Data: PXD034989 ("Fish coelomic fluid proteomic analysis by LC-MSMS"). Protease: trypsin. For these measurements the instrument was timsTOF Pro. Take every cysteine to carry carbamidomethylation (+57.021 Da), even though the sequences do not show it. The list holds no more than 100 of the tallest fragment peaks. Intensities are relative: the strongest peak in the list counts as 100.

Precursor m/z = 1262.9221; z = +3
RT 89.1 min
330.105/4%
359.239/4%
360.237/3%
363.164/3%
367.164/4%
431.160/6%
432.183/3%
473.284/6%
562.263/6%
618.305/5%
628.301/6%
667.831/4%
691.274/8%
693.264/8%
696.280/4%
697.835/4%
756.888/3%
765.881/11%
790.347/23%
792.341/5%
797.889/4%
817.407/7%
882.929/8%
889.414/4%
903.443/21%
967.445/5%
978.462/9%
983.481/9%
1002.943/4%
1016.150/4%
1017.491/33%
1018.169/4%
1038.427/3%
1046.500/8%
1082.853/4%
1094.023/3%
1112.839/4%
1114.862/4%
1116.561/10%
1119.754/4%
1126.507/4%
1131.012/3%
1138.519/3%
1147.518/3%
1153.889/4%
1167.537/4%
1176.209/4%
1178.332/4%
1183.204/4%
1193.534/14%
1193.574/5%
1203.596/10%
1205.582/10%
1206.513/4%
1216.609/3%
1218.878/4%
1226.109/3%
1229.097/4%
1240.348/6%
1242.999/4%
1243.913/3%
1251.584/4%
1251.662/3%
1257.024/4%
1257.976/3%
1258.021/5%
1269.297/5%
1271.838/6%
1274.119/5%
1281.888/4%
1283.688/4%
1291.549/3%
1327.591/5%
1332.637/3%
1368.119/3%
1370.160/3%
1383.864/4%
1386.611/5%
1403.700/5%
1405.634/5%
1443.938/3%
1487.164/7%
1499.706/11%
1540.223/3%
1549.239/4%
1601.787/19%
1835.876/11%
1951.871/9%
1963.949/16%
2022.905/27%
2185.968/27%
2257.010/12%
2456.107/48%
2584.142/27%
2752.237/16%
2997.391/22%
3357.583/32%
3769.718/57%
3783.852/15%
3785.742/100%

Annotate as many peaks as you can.
2456.107 → b21
1017.491 → y9
2022.905 → b17
2185.968 → b18
2584.142 → b22
790.347 → b7
2997.391 → y26
903.443 → y8
1601.787 → y15
1963.949 → y18
2752.237 → b24-H2O
2257.010 → b19
765.881 → y14++
1835.876 → y17
1116.561 → y10
1203.596 → y11
1951.871 → b16
691.274 → b6
882.929 → y16++
1046.500 → y19++
431.160 → b4
473.284 → y4
967.445 → b16-H2O++
1327.591 → b23-NH3++
1002.943 → b17-H2O++
330.105 → b3
359.239 → y3
1540.223 → y27-NH3++
1094.023 → y20-H2O++
1370.160 → y24++
363.164 → int. QAY

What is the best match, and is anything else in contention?
(pyro)-QM(ox)ATPYVEEYKDQLQQAYAQAQSVNSDDLNALR [0.99]

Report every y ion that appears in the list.
y3, y4, y8, y9, y10, y11, y14, y15, y16, y17, y18, y19, y24 and y26.

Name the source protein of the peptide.
Apolipoprotein A-Ib (apoa1b, A0A8C9ZIM2, Sander lucioperca), residues 201 to 233.

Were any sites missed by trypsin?
1, located after K11.